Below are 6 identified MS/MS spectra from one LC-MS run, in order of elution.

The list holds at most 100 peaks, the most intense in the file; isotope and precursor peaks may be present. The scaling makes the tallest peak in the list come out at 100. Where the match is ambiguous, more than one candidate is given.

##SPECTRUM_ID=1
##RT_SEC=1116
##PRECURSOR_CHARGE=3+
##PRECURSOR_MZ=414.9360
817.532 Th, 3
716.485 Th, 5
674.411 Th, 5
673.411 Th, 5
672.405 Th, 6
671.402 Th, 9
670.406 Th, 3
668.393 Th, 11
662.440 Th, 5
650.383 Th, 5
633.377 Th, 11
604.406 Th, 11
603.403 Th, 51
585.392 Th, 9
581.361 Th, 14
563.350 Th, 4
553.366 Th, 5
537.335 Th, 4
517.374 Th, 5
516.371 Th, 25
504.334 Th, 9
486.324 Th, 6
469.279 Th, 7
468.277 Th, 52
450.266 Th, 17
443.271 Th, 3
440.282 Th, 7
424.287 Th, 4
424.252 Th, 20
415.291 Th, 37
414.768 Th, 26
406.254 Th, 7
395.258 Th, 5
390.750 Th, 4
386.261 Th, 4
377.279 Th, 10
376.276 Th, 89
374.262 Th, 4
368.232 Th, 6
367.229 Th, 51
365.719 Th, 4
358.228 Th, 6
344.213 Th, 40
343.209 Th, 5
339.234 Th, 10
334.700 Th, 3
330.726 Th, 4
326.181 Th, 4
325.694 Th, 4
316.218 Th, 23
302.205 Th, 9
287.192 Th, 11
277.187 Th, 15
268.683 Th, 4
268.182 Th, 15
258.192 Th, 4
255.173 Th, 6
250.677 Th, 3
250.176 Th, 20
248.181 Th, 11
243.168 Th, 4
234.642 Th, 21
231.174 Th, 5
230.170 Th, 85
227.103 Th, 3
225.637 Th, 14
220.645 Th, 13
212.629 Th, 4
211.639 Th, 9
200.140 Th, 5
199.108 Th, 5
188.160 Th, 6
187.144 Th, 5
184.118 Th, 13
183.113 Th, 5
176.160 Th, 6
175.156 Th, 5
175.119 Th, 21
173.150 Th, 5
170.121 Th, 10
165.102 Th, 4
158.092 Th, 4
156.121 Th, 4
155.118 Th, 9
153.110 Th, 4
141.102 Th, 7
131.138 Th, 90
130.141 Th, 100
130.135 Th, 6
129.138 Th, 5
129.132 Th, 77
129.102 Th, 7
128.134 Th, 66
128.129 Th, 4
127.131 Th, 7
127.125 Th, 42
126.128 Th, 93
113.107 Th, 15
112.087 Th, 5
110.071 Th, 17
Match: [TMT6plex]-HTGLVQK[TMT6plex] with an M+2 precursor
Est. probability: 90%
Interpreted peaks:
* 376.276 = y1
* 504.334 = y2
* 603.403 = y3
* 302.205 = y3^2
* 716.485 = y4
* 367.229 = b1
* 184.118 = b1^2
* 468.277 = b2
* 234.642 = b2^2
* 486.324 = y2-H2O
* 585.392 = y3-H2O
* 450.266 = b2-H2O
* 225.637 = b2-H2O^2
* 424.252 = b6-H2O^2
* 339.234 = a1
* 440.282 = a2
* 110.071 = H immonium
* 230.170 = intact tag
* 126.128 = tag reporter
* 127.125 = tag reporter
* 127.131 = tag reporter
* 128.129 = tag reporter
* 128.134 = tag reporter
* 129.132 = tag reporter
* 129.138 = tag reporter
* 130.135 = tag reporter
* 130.141 = tag reporter
* 131.138 = tag reporter
* 231.174 = intact tag M+1
* 368.232 = b1 M+1
* 377.279 = y1 M+1
* 469.279 = b2 M+1
* 604.406 = y3 M+1

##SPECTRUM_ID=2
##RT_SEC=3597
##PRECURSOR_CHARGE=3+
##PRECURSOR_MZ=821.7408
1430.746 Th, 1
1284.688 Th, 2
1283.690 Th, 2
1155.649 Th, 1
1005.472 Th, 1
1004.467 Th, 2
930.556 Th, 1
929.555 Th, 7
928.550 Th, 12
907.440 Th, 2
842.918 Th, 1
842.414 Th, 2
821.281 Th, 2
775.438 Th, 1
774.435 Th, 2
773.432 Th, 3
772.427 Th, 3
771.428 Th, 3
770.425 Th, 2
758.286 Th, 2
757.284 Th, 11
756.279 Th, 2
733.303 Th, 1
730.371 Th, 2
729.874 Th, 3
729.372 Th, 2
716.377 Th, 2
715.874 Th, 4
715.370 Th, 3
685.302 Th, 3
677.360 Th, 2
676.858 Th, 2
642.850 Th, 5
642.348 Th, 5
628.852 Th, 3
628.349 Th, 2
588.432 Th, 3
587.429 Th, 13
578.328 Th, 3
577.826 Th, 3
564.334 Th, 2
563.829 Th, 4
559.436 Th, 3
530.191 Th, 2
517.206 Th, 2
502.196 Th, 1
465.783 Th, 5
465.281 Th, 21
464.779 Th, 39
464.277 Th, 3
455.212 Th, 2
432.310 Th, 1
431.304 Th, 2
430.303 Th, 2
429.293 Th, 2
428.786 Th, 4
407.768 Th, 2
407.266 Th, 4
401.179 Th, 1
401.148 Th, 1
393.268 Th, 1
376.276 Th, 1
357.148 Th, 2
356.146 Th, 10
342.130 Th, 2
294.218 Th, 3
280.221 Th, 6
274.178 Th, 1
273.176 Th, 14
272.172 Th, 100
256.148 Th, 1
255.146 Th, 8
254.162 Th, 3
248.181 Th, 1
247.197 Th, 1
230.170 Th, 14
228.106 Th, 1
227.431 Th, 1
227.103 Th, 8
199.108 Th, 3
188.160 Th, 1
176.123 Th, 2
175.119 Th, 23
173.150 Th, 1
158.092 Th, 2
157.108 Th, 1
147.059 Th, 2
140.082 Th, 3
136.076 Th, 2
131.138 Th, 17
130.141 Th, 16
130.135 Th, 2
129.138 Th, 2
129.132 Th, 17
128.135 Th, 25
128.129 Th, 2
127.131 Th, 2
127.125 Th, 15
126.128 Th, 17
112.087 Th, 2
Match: [+229.1629]-K[+229.1629]PEDPEEC[+71.0371]PEEVYDPR with an M+2 precursor
Est. probability: 90%
Interpreted peaks:
* 175.119 = y1
* 272.172 = y2
* 1004.467 = y8
* 587.429 = b1
* 294.218 = b1^2
* 407.266 = b3^2
* 928.550 = b4
* 464.779 = b4^2
* 577.826 = b6^2
* 1283.690 = b7
* 642.348 = b7^2
* 729.372 = b8^2
* 842.414 = b10^2
* 157.108 = y1-H2O
* 158.092 = y1-NH3
* 254.162 = y2-H2O
* 255.146 = y2-NH3
* 559.436 = a1
* 199.108 = PE-CO internal
* 227.103 = PE internal
* 342.130 = PED internal
* 356.146 = PEE internal
* 401.148 = EC[+71.0371]P internal
* 455.212 = PEEV internal
* 530.191 = PEEC[+71.0371] internal
* 733.303 = PEEVYD internal
* 112.087 = R-NH3 immonium
* 136.076 = Y immonium
* 230.170 = intact tag
* 126.128 = tag reporter
* 127.125 = tag reporter
* 127.131 = tag reporter
* 128.129 = tag reporter
* 128.135 = tag reporter
* 129.132 = tag reporter
* 129.138 = tag reporter
* 130.135 = tag reporter
* 130.141 = tag reporter
* 131.138 = tag reporter
* 176.123 = y1 M+1
* 228.106 = PE internal M+1
* 256.148 = y2-NH3 M+1
* 273.176 = y2 M+1
* 274.178 = y2 M+2
* 357.148 = PEE internal M+1
* 407.768 = b3^2 M+1
* 465.281 = b4^2 M+1
* 465.783 = b4^2 M+2
* 578.328 = b6^2 M+1
* 588.432 = b1 M+1
* 642.850 = b7^2 M+1
* 729.874 = b8^2 M+1
* 730.371 = b8^2 M+2
* 842.918 = b10^2 M+1
* 929.555 = b4 M+1
* 930.556 = b4 M+2
* 1005.472 = y8 M+1
* 1284.688 = b7 M+1

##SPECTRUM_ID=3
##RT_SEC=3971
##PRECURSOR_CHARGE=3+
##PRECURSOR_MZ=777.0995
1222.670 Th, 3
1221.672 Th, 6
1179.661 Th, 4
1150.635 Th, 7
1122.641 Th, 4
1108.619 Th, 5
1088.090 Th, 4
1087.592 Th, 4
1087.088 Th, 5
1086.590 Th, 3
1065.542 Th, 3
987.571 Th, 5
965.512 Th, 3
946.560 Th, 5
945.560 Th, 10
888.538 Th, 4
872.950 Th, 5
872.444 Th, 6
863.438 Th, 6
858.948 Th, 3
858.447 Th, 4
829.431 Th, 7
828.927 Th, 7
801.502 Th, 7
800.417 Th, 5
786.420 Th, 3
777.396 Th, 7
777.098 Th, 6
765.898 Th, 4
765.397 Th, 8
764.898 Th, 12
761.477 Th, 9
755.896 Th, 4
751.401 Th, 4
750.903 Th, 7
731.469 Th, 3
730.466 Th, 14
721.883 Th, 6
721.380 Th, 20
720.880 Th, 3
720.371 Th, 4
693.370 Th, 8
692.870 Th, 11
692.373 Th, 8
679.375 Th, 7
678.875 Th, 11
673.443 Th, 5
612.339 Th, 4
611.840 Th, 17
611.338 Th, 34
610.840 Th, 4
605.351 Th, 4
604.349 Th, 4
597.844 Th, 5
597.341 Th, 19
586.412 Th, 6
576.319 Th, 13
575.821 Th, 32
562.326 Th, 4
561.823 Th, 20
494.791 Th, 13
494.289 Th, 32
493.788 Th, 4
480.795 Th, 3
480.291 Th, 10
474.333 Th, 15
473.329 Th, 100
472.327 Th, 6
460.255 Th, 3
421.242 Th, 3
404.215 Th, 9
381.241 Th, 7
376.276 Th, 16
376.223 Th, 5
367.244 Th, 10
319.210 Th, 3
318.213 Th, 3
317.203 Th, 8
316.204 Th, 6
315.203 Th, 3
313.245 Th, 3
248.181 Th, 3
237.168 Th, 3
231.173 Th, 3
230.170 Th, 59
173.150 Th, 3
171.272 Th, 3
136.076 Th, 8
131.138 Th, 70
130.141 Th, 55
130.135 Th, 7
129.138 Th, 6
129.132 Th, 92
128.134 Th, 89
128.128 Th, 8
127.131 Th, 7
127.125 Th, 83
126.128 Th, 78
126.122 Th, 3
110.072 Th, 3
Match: [+229.1629]-C[+71.0371]K[+229.1629]PEYAYGSAGSLPK[+229.1629]
Est. probability: 90%
Interpreted peaks:
* 376.276 = y1
* 473.329 = y2
* 237.168 = y2^2
* 586.412 = y3
* 673.443 = y4
* 730.466 = y5
* 801.502 = y6
* 888.538 = y7
* 945.560 = y8
* 1108.619 = y9
* 1179.661 = y10
* 404.215 = b1
* 761.477 = b2
* 381.241 = b2^2
* 987.571 = b4
* 494.289 = b4^2
* 1150.635 = b5
* 575.821 = b5^2
* 1221.672 = b6
* 611.338 = b6^2
* 692.870 = b7^2
* 721.380 = b8^2
* 764.898 = b9^2
* 800.417 = b10^2
* 828.927 = b11^2
* 872.444 = b12^2
* 755.896 = b9-H2O^2
* 863.438 = b12-H2O^2
* 376.223 = a1
* 1122.641 = a5
* 777.098 = precursor^3
* 136.076 = Y immonium
* 230.170 = intact tag
* 126.122 = tag reporter
* 126.128 = tag reporter
* 127.125 = tag reporter
* 127.131 = tag reporter
* 128.128 = tag reporter
* 128.134 = tag reporter
* 129.132 = tag reporter
* 129.138 = tag reporter
* 130.135 = tag reporter
* 130.141 = tag reporter
* 131.138 = tag reporter
* 231.173 = intact tag M+1
* 474.333 = y2 M+1
* 494.791 = b4^2 M+1
* 576.319 = b5^2 M+1
* 611.840 = b6^2 M+1
* 612.339 = b6^2 M+2
* 693.370 = b7^2 M+1
* 721.883 = b8^2 M+1
* 731.469 = y5 M+1
* 765.397 = b9^2 M+1
* 765.898 = b9^2 M+2
* 829.431 = b11^2 M+1
* 872.950 = b12^2 M+1
* 946.560 = y8 M+1
* 1222.670 = b6 M+1

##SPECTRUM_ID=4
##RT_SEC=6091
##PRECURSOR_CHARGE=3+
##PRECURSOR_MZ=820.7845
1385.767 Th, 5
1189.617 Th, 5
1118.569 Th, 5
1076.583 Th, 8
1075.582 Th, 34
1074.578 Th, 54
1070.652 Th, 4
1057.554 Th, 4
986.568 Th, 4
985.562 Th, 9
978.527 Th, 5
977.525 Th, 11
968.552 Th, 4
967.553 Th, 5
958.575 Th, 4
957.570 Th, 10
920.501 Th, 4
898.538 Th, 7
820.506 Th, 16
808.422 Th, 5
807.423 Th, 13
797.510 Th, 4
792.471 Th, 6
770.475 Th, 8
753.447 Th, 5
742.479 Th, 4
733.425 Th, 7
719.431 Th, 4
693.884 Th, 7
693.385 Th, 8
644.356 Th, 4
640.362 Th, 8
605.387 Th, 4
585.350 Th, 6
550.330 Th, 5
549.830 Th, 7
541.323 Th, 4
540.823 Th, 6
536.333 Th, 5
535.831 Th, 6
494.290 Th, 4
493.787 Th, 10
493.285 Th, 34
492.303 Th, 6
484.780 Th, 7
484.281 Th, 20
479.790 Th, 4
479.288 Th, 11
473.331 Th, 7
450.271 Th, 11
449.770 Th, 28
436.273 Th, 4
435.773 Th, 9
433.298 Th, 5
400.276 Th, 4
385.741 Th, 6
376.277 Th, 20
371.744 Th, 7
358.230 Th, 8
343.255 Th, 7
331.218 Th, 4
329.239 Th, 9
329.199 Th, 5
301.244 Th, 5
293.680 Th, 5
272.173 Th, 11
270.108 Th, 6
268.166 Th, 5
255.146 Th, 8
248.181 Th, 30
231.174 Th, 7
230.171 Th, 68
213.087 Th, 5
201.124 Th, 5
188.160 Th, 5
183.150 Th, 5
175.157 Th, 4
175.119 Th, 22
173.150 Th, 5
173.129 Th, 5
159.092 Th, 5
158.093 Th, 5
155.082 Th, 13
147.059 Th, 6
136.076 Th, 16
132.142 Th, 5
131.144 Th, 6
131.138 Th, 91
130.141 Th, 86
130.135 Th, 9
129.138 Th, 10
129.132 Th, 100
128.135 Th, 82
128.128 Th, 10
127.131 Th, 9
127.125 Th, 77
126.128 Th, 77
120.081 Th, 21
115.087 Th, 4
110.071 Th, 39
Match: [TMT6plex]-RAEALQSIATDPGLYQMLPR with an M+1 precursor
Est. probability: 99%
Interpreted peaks:
* 175.119 = y1
* 272.173 = y2
* 644.356 = y5
* 807.423 = y6
* 920.501 = y7
* 977.525 = y8
* 1074.578 = y9
* 1189.617 = y10
* 293.680 = b3^2
* 329.199 = b4^2
* 770.475 = b5
* 385.741 = b5^2
* 898.538 = b6
* 449.770 = b6^2
* 985.562 = b7
* 493.285 = b7^2
* 549.830 = b8^2
* 585.350 = b9^2
* 1385.767 = b11
* 693.385 = b11^2
* 158.093 = y1-NH3
* 255.146 = y2-NH3
* 1057.554 = y9-NH3
* 640.362 = b4-NH3
* 753.447 = b5-NH3
* 967.553 = b7-H2O
* 484.281 = b7-H2O^2
* 540.823 = b8-H2O^2
* 742.479 = a5
* 957.570 = a7
* 155.082 = PG internal
* 173.129 = SI-CO internal
* 201.124 = SI internal
* 213.087 = DP internal
* 268.166 = PGL internal
* 270.108 = DPG internal
* 136.076 = Y immonium
* 230.171 = intact tag
* 126.128 = tag reporter
* 127.125 = tag reporter
* 127.131 = tag reporter
* 128.128 = tag reporter
* 128.135 = tag reporter
* 129.132 = tag reporter
* 129.138 = tag reporter
* 130.135 = tag reporter
* 130.141 = tag reporter
* 131.138 = tag reporter
* 131.144 = tag reporter
* 132.142 = tag reporter M+1
* 231.174 = intact tag M+1
* 450.271 = b6^2 M+1
* 484.780 = b7-H2O^2 M+1
* 493.787 = b7^2 M+1
* 494.290 = b7^2 M+2
* 541.323 = b8-H2O^2 M+1
* 550.330 = b8^2 M+1
* 693.884 = b11^2 M+1
* 808.422 = y6 M+1
* 958.575 = a7 M+1
* 968.552 = b7-H2O M+1
* 978.527 = y8 M+1
* 986.568 = b7 M+1
* 1075.582 = y9 M+1
* 1076.583 = y9 M+2

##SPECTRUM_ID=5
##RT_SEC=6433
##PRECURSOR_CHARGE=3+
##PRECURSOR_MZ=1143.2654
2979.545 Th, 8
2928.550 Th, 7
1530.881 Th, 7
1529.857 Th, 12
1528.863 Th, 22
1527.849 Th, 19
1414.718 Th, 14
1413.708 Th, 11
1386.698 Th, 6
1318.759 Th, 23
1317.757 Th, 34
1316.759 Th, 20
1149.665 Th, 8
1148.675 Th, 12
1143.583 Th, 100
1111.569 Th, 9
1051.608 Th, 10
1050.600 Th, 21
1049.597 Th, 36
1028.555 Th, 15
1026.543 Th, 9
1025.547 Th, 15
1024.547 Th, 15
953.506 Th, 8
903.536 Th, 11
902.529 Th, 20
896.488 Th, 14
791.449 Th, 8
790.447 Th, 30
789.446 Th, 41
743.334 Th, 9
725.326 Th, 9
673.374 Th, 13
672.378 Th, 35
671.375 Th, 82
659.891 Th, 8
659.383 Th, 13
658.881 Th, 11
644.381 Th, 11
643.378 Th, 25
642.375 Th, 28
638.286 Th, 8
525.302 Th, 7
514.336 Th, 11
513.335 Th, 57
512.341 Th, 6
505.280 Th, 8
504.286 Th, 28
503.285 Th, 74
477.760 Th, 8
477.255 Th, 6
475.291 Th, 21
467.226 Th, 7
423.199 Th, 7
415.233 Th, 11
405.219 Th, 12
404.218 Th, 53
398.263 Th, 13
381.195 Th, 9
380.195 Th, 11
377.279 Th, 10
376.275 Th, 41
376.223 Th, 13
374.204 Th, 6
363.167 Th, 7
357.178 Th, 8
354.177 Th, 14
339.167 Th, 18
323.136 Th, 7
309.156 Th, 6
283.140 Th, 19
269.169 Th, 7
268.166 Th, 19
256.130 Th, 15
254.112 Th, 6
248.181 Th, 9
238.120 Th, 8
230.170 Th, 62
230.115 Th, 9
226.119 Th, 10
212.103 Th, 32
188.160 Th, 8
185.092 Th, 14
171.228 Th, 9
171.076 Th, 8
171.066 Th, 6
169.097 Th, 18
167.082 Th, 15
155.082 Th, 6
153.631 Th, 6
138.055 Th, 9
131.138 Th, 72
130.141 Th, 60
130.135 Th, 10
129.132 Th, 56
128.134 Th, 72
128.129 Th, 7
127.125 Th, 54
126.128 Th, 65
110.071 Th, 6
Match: [+229.1629]-C[+71.0371]VPAPGAGASGGTSPSATQPNPAVFIFEHK[+229.1629] with an M+3 precursor
Est. probability: 85%
Other contenders: something unlisted (15%)
Interpreted peaks:
* 376.275 = y1
* 513.335 = y2
* 642.375 = y3
* 789.446 = y4
* 902.529 = y5
* 1049.597 = y6
* 525.302 = y6^2
* 1148.675 = y7
* 1316.759 = y9
* 658.881 = y9^2
* 1527.849 = y11
* 404.218 = b1
* 503.285 = b2
* 671.375 = b4
* 896.488 = b7
* 953.506 = b8
* 1024.547 = b9
* 1111.569 = b10
* 1413.708 = b14
* 376.223 = a1
* 475.291 = a2
* 643.378 = a4
* 155.082 = PG internal
* 167.082 = SP-H2O internal
* 169.097 = PA internal
* 185.092 = SP internal
* 212.103 = PN internal
* 226.119 = QP internal
* 230.115 = TQ internal
* 238.120 = PSA-H2O internal
* 256.130 = PSA internal
* 268.166 = VPA internal
* 283.140 = NPA internal
* 309.156 = PNP internal
* 354.177 = PGAGA internal
* 357.178 = PSAT internal
* 380.195 = PNPA internal
* 415.233 = PAVF internal
* 110.071 = H immonium
* 230.170 = intact tag
* 126.128 = tag reporter
* 127.125 = tag reporter
* 128.129 = tag reporter
* 128.134 = tag reporter
* 129.132 = tag reporter
* 130.135 = tag reporter
* 130.141 = tag reporter
* 131.138 = tag reporter
* 269.169 = VPA internal M+1
* 377.279 = y1 M+1
* 405.219 = b1 M+1
* 504.286 = b2 M+1
* 514.336 = y2 M+1
* 644.381 = a4 M+1
* 659.383 = y9^2 M+1
* 659.891 = y9^2 M+2
* 672.378 = b4 M+1
* 790.447 = y4 M+1
* 791.449 = y4 M+2
* 903.536 = y5 M+1
* 1025.547 = b9 M+1
* 1026.543 = b9 M+2
* 1050.600 = y6 M+1
* 1051.608 = y6 M+2
* 1317.757 = y9 M+1
* 1318.759 = y9 M+2
* 1414.718 = b14 M+1
* 1528.863 = y11 M+1
* 1529.857 = y11 M+2

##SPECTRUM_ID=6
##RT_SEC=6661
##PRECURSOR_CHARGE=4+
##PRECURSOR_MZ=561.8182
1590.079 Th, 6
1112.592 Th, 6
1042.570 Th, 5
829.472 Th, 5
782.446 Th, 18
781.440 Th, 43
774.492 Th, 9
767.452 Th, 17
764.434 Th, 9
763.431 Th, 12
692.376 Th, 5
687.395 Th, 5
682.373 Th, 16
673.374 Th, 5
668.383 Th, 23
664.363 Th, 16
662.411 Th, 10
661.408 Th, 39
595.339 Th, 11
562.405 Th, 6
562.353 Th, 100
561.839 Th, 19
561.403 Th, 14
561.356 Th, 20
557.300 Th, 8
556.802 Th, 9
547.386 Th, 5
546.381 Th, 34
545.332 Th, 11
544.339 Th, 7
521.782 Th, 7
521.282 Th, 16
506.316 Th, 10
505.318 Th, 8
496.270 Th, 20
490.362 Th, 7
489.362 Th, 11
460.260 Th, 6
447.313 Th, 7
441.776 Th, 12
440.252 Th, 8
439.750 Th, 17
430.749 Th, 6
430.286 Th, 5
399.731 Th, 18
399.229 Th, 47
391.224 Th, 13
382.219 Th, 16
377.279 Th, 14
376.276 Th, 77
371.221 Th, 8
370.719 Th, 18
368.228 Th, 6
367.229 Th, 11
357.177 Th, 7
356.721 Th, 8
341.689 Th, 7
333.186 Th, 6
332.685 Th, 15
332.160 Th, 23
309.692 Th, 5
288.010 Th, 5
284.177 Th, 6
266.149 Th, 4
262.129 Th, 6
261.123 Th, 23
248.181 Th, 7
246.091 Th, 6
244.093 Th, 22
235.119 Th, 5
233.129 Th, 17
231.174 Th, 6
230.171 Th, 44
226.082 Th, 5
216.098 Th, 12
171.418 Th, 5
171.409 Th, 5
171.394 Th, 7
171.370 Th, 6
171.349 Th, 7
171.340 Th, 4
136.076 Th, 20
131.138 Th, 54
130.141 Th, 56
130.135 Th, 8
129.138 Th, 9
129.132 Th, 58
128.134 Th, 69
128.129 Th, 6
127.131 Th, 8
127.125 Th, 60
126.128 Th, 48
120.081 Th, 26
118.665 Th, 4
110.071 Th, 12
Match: [TMT6plex]-HEVSVPYAMNLLN[Deamidated]GIK[TMT6plex]
Est. probability: 90%
Interpreted peaks:
* 376.276 = y1
* 489.362 = y2
* 546.381 = y3
* 661.408 = y4
* 774.492 = y5
* 367.229 = b1
* 496.270 = b2
* 595.339 = b3
* 682.373 = b4
* 341.689 = b4^2
* 781.440 = b5
* 391.224 = b5^2
* 439.750 = b6^2
* 521.282 = b7^2
* 1112.592 = b8
* 556.802 = b8^2
* 664.363 = b4-H2O
* 332.685 = b4-H2O^2
* 763.431 = b5-H2O
* 382.219 = b5-H2O^2
* 430.749 = b6-H2O^2
* 233.129 = PY-CO internal
* 246.091 = MN internal
* 261.123 = PY internal
* 332.160 = PYA internal
* 110.071 = H immonium
* 136.076 = Y immonium
* 230.171 = intact tag
* 126.128 = tag reporter
* 127.125 = tag reporter
* 127.131 = tag reporter
* 128.129 = tag reporter
* 128.134 = tag reporter
* 129.132 = tag reporter
* 129.138 = tag reporter
* 130.135 = tag reporter
* 130.141 = tag reporter
* 131.138 = tag reporter
* 231.174 = intact tag M+1
* 262.129 = PY internal M+1
* 333.186 = b4-H2O^2 M+1
* 377.279 = y1 M+1
* 440.252 = b6^2 M+1
* 490.362 = y2 M+1
* 521.782 = b7^2 M+1
* 547.386 = y3 M+1
* 557.300 = b8^2 M+1
* 662.411 = y4 M+1
* 764.434 = b5-H2O M+1
* 782.446 = b5 M+1

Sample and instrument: The biological source of the sample is Homo sapiens. Experimental condition: strain: HUDEP2; material: cells; mixed conditions: wild type and HBB knockout. Enzyme: trypsin. The spectra come from LTQ Orbitrap, and fragmentation was by HCD.